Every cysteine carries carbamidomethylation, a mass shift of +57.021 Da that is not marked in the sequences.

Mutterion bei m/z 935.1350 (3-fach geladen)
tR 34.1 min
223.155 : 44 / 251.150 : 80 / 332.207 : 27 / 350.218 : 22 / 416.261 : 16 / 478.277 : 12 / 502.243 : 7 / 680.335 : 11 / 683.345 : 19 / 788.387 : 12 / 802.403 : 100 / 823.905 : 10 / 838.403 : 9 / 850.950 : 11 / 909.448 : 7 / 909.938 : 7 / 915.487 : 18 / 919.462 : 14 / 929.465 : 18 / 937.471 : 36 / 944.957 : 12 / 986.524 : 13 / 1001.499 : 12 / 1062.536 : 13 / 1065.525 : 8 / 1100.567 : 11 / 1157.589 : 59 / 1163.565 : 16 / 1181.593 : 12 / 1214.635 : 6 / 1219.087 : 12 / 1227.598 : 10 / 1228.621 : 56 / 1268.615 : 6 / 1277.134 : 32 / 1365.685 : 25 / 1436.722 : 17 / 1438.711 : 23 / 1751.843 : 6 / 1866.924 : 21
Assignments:
  416.26 y3 +QIR
  802.40 y7
  915.49 y8 +I
  986.52 y9 +A
  1100.57 y10 +N
  1157.59 y11 +G
  1228.62 y12 +A
  1365.69 y13 +H
  683.35 y13(2+)
  1436.72 y14 +A
  1866.92 y17 +PFW
  1062.54 y20(2+) +GTV
  1163.57 y22(2+) +SD
  1227.60 y23(2+) +Q
  1277.13 y24(2+) +V
  251.15 b2 +HL
  350.22 b3 +V
  478.28 b4 +Q
  680.34 b6 +SD
  838.40 b8 +GT
  937.47 b9 +V
  1181.59 b11 +PF
  1438.71 b13 +WA
  788.39 b14(2+) +H
  823.91 b15(2+) +A
  944.96 b18(2+) +GNA
  1001.50 b19(2+) +I
  1751.84 y16-18
  1219.09 y23-17(2+)
  1268.62 y24-17(2+)
  332.21 b3-18
  919.46 b9-18
  223.16 a2
  929.47 parent-17(3+)
  502.24 internal PFWA
Peptide: HLVQSDGTVPFWAHAGNAIPSSDQIR (99%)
Mods: none | Matched intensity: 95% | Organism: Homo sapiens | Order taken from the database: H1-L2, S5-D6, G7-T8, P10-F11, P20-D23, Q24-R26

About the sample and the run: The sample analysed here came from Homo sapiens. Experimental condition: run type: fraction series; strain: Hep3B; material: cells; health: hepatocellular carcinoma; method: Q Exactive, data-dependent LC-MS/MS; fraction: fraction 13. Spectra were acquired by HCD fragmentation.